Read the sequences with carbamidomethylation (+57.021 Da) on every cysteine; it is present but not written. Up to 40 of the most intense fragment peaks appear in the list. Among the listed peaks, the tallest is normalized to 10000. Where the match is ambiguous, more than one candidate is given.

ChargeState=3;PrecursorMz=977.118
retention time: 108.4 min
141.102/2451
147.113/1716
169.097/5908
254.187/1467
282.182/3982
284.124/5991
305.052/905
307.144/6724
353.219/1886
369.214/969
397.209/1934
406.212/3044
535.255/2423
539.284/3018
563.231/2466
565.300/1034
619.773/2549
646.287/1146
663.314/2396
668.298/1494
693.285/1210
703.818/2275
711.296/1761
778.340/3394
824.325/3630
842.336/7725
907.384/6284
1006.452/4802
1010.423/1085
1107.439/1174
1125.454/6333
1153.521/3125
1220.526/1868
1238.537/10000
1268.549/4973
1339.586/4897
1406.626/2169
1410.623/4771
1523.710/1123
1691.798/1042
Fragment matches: b11 = 1238.537, b7 = 842.336, y2 = 307.144, b10 = 1125.454, y7 = 907.384, int(PAD) = 284.124, int(PA) = 169.097, y10 = 1268.549, y11 = 1339.586, y8 = 1006.452, y12 = 1410.623, int(LPA) = 282.182, b7-H2O = 824.325, y6 = 778.340, y9 = 1153.521, y3 = 406.212, int(PAIAAD) = 539.284, b11^2+ = 619.773, b10^2+ = 563.231, int(PA-CO) = 141.102, y4 = 535.255, y5 = 663.314, b13^2+ = 703.818, b13 = 1406.626, int(PADL) = 397.209, int(PAIA) = 353.219, b11-H2O = 1220.526, b6 = 711.296, y1 = 147.113, b12^2+ = 668.298, b6-H2O = 693.285, b10-H2O = 1107.439, y5-NH3 = 646.287, y13 = 1523.710, b9 = 1010.423, y15 = 1691.798, int(PADLPA) = 565.300
Peptide: EVEHDTMPADLPAIAADFVEDQEVCK
Reliability: 99%
Formula: C125H193N31O46S2; Calculated mass: 2928.3157 Da; Intensity explained: 97%; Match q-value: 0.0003; Species: Mus musculus; Order not fixed by the main ion series: E1-T6, P8-A9

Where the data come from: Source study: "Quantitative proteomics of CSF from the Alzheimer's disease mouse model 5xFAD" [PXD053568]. Sample origin: Mus musculus. Sample details: material: cerebrospinal fluid. Enzymatic digestion was performed using trypsin. Which instrument and fragmentation? Q Exactive HF and HCD.